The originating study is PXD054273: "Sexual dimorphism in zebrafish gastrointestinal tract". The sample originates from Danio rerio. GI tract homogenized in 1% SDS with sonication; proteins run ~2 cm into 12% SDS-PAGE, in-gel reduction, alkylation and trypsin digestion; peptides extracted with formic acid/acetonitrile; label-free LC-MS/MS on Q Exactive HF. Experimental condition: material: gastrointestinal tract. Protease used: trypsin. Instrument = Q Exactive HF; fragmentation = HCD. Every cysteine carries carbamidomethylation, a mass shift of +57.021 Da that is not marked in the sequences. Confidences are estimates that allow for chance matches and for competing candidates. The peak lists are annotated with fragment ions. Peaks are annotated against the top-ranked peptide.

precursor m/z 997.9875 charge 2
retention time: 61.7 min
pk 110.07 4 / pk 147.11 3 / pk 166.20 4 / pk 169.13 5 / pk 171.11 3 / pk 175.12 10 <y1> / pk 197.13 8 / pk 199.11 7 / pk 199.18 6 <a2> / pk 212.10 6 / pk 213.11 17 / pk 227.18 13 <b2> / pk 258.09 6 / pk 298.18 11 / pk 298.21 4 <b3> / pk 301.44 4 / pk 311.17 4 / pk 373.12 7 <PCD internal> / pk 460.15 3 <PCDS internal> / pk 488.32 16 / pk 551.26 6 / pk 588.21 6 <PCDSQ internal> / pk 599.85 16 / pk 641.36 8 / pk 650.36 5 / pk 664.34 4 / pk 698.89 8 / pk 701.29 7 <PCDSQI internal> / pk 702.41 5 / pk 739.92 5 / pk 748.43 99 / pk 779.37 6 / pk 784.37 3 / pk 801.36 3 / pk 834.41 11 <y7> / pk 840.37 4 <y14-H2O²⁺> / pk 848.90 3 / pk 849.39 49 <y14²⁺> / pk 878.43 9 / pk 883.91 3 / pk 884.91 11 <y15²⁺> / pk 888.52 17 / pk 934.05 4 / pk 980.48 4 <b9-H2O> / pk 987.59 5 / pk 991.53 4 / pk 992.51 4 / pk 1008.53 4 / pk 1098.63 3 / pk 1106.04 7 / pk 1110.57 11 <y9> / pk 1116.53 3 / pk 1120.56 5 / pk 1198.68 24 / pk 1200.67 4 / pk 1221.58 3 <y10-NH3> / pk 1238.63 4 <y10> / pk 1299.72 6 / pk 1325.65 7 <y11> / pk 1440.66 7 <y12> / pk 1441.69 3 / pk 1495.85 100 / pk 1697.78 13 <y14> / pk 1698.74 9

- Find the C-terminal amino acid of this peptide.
  Arginine (R).

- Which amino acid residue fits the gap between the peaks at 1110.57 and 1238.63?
  The two peaks differ by 128.06; this matches glutamine (Q), residue mass 128.06.

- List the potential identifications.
  #1 LLAPCDSQIYCTGEVLR, 99%

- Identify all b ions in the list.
  b2 and b3.

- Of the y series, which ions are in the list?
  y1, y7, y9, y10, y11, y12, y14 and y15.

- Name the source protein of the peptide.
  Trehalase (treh, A0A8M1PUG5), residues 19 to 35.